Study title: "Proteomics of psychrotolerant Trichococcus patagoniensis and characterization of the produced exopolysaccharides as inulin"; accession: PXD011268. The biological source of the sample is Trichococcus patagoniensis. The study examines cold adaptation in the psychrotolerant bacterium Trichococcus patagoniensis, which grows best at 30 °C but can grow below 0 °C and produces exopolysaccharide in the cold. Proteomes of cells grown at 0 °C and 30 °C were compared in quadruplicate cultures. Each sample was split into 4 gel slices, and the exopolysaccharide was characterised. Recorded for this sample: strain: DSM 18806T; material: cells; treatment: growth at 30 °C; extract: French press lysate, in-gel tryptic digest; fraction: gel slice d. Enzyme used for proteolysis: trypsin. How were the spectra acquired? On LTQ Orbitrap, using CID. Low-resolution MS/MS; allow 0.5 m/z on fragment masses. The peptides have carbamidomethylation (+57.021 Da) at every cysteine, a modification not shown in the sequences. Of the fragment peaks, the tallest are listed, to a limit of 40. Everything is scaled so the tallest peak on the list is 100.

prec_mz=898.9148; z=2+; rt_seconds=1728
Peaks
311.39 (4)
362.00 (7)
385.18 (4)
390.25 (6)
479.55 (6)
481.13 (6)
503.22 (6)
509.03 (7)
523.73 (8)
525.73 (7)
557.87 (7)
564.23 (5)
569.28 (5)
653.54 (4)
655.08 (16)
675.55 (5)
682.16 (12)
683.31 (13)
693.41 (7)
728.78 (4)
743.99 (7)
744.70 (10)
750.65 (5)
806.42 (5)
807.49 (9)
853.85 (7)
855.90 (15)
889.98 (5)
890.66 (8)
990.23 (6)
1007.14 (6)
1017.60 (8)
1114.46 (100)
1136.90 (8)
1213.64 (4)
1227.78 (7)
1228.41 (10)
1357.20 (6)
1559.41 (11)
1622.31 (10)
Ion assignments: b2 at 311.39, y9^2 at 557.87, y4 at 564.23, b4 at 569.28, a5 at 655.08, y5-H2O at 675.55, b5 at 683.31, y5 at 693.41, y12^2 at 743.99, y6 at 807.49, prec-H2O^2 at 889.98, y8 at 1017.60, y9 at 1114.46, y10 at 1228.41
Candidates, best first: {"YFEENPPINEEM[Oxidation]LR": "high, 99%"}
Chemical formula: C79H117N19O27S
Calculated mass: 1795.8087 Da
Matched intensity: 52%
Bonds covered: 7 of 13
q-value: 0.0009
From protein: UPF0154 protein C8U37_10920 (C8U37_10920, A0A2T5IKA3)
Species: Trichococcus patagoniensis
Precursor neutral mass: 1795.815 Da